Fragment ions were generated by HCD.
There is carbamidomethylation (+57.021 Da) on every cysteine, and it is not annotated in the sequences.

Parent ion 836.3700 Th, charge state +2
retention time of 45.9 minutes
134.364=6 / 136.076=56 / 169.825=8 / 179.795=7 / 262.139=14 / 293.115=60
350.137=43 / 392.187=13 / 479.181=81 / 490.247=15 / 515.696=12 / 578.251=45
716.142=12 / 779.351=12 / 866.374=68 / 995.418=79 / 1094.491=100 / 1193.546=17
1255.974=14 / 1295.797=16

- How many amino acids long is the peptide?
  Number of residues: 15.

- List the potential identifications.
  {"DAYEVVESSSDEVDK": "almost certain"}

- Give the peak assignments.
  y2 262.14
y4 490.25
y7 779.35
y8 866.37
y9 995.42
y10 1094.49
y11 1193.55
b3 350.14
b4 479.18
b5 578.25
YE internal 293.12
Imm-Y 136.08

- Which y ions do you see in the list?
  y2, y4, y7, y8, y9, y10 and y11.